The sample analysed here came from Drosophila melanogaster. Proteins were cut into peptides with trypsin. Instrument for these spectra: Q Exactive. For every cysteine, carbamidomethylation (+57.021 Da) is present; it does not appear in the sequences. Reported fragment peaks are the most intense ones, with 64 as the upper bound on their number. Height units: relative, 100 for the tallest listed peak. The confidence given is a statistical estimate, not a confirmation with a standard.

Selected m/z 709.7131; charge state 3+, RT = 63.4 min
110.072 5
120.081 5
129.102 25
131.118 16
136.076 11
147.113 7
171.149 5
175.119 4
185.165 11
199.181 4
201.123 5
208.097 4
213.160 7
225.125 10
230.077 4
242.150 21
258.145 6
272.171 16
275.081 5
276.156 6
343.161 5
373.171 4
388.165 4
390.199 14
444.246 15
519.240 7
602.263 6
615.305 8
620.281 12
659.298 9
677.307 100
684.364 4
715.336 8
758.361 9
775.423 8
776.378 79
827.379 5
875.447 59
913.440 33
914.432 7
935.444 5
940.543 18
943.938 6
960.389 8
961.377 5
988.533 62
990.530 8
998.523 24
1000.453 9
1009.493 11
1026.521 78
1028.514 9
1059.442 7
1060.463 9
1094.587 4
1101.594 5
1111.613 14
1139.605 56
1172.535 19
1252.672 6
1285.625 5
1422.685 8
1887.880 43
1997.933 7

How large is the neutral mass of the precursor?
It comes to 2126.117 Da, via (m/z − 1.00728) × 3.

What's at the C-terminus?
The residue is lysine (K).

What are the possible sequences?
IKNQEADNLIIVVGTENEK
Confidence in the match: almost certain

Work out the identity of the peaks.
147.11: y1; 276.16: y2; 390.20: y3; 519.24: y4; 620.28: y5; 677.31: y6; 776.38: y7; 875.45: y8; 988.53: y9; 684.36: b6; 913.44: b8; 1026.52: b9; 1139.61: b10; 1252.67: b11; 129.10: y1-H2O; 258.15: y2-H2O; 373.17: y3-NH3; 659.30: y6-H2O; 758.36: y7-H2O; 998.52: y18-H2O²⁺; 1009.49: b9-NH3; 1111.61: a10; 185.17: IV-CO internal; 213.16: IV internal; 230.08: DN internal; 343.16: DNL internal
Probable co-eluting peptide: IQYSDVHLLVDDDGNPAEK, charge 3, m/z 710.01; its peaks: 242.15: b2; 444.25: y4; 615.31: y6; 960.39: y9; 1172.54: y11; 1285.63: y12; 1422.69: y13